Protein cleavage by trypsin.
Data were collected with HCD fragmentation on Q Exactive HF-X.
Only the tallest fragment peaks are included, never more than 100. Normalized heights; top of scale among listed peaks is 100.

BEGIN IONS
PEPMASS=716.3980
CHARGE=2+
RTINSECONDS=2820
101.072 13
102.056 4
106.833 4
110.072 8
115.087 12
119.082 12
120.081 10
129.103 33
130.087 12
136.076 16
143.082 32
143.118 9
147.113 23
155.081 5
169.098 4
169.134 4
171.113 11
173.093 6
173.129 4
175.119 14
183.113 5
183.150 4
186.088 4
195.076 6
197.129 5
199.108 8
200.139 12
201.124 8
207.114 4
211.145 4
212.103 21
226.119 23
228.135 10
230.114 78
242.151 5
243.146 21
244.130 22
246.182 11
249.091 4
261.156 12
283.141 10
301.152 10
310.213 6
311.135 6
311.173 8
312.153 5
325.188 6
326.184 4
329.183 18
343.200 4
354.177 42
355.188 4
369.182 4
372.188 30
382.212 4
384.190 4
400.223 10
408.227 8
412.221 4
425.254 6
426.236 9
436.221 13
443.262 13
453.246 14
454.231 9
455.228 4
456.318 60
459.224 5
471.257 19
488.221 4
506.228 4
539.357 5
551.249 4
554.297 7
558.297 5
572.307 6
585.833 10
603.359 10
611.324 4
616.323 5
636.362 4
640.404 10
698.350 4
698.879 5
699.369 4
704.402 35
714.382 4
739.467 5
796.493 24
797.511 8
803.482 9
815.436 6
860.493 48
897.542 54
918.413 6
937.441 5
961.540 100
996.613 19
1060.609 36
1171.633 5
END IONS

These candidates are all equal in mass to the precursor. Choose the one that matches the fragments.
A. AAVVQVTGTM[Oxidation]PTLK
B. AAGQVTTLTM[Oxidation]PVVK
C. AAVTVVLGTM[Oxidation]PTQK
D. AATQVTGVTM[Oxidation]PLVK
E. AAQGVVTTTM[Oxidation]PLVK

Option: D; peptide: AATQVTGVTM[Oxidation]PLVK. The matched b and y ions number 4 for A, 4 for B, 4 for C, 13 for D and 6 for E.

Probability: 99%
What each peak is: imm(Q) 101.072 | a2 115.087 | y1-18 129.103 | y1-17 130.087 | b2 143.082 | y1 147.113 | internal-AT-18 155.081 | internal-AT 173.093 | internal-VT-28 173.129 | internal-VT-18 183.113 | internal-PL-28 183.150 | internal-QV-28 200.139 | internal-VT 201.124 | internal-PL 211.145 | internal-TQ-18 212.103 | b3-18 226.119 | internal-QV 228.135 | internal-TQ 230.114 | b3 244.130 | y2 246.182 | internal-TM[Oxidation] 249.091 | internal-ATQ-18 283.141 | internal-ATQ 301.152 | internal-PLV 310.213 | internal-TQV-18 311.173 | internal-TQV 329.183 | b4-18 354.177 | b4 372.188 | internal-ATQV 400.223 | a5 443.262 | b5-18 453.246 | b5-17 454.231 | y4 456.318 | b5 471.257 | y5-64 539.357 | b6-18 554.297 | b6 572.307 | y11-18^2 585.833 | y5 603.359 | y12-18^2 636.362 | y6-64 640.404 | y6 704.402 | y8-64 796.493 | y8 860.493 | y9-64 897.542 | y9 961.540 | y10-64 996.613 | y10 1060.609 | y11-17 1171.633